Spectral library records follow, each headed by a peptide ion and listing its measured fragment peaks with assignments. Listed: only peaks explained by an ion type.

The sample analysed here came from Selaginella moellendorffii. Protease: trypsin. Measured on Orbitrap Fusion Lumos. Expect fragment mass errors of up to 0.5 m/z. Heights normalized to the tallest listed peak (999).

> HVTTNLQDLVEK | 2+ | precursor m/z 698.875
  237.15 112 "b2"
  276.24 65 "y2"
  488.42 89 "y4"
  666.48 95 "b6"
  689.81 824 "precursor-H2O^2+"
  731.60 72 "y6"
  794.62 67 "b7"
  844.70 101 "y7"
  909.69 165 "b8"
  1059.86 162 "y9"
  1121.89 113 "b10"
  1122.85 68 "b10 iso1"
  1160.83 999 "y10"
  1161.83 367 "y10 iso1"
  1250.85 68 "b11"
  1260.02 115 "y11"
  1261.00 72 "y11 iso1"
Match confidence: 99%

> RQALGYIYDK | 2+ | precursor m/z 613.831
  328.28 58 "a3"
  425.31 130 "y3"
  520.45 81 "y4-H2O"
  605.15 999 "precursor-H2O^2+"
  689.55 96 "b6"
  758.54 71 "y6"
  774.64 80 "a7"
  802.63 308 "b7"
  803.58 168 "b7 iso1"
  965.80 206 "b8"
  966.84 125 "b8 iso1"
  1080.82 311 "b9"
  1081.76 265 "b9 iso1"
Match confidence: 90%

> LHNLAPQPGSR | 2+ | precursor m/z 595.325
  251.18 158 "b2"
  416.39 126 "y4"
  478.41 151 "b4"
  544.53 91 "y5"
  549.38 574 "b5"
  550.40 184 "b5 iso1"
  586.10 999 "precursor-H2O^2+"
  641.46 781 "y6"
  642.58 201 "y6 iso1"
  712.54 403 "y7"
  713.57 114 "y7 iso1"
  774.64 123 "b7"
  825.65 181 "y8"
  826.68 107 "y8 iso1"
  939.72 688 "y9"
  940.64 287 "y9 iso1"
Match confidence: 99%

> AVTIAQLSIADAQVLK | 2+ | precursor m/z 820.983
  359.33 177 "y3"
  673.53 583 "y6"
  674.59 181 "y6 iso1"
  679.55 317 "b7-H2O"
  697.59 401 "b7"
  744.63 770 "y7"
  745.68 227 "y7 iso1"
  766.61 214 "b8-H2O"
  784.65 291 "b8"
  785.70 149 "b8 iso1"
  857.70 341 "y8"
  879.75 437 "b9-H2O"
  944.77 999 "y9"
  945.71 483 "y9 iso1"
  950.74 268 "b10-H2O"
  968.85 217 "b10"
  1057.84 441 "y10"
  1058.90 185 "y10 iso1"
  1154.85 156 "b12"
  1185.95 227 "y11"
  1256.98 186 "y12"
Match confidence: 99%

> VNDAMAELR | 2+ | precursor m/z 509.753
  214.16 118 "b2"
  288.28 145 "y2"
  301.24 49 "a3"
  329.19 179 "b3"
  383.25 119 "b4-NH3"
  400.27 174 "b4"
  417.39 268 "y3"
  418.31 58 "y3 iso1"
  460.45 111 "y8^2+"
  488.43 614 "y4"
  489.46 169 "y4 iso1"
  501.07 719 "precursor-H2O^2+"
  531.35 138 "b5"
  532.36 43 "b5 iso1"
  585.37 60 "b6-NH3"
  602.49 88 "b6 or y5-NH3"
  619.50 630 "y5"
  620.43 203 "y5 iso1"
  690.50 351 "y6"
  691.46 135 "y6 iso1"
  714.46 58 "b7-NH3"
  731.45 97 "b7"
  805.56 999 "y7"
  806.55 381 "y7 iso1"
  844.59 63 "b8"
  919.59 138 "y8"
  920.65 50 "y8 iso1"
Match confidence: 99%

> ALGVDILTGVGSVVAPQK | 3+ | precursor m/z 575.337
  372.38 198 "y3"
  443.36 497 "y4"
  444.40 149 "y4 iso1"
  456.52 109 "b5"
  533.63 86 "b12-H2O^2+"
  541.50 83 "a6"
  542.51 855 "y5"
  543.52 264 "y5 iso1"
  592.09 70 "b13^2+"
  641.59 999 "y6"
  642.58 123 "y6 iso1"
  677.23 389 "b15^2+"
  682.66 82 "b7"
  692.55 118 "y14^2+"
  770.76 387 "y16^2+"
  783.71 70 "b8"
  785.67 166 "y8"
  786.64 103 "y8 iso1"
  939.79 138 "b10"
  1065.75 121 "b12-H2O"
  1066.78 86 "b12-H2O iso1"
  1182.84 122 "b13"
Match confidence: 99%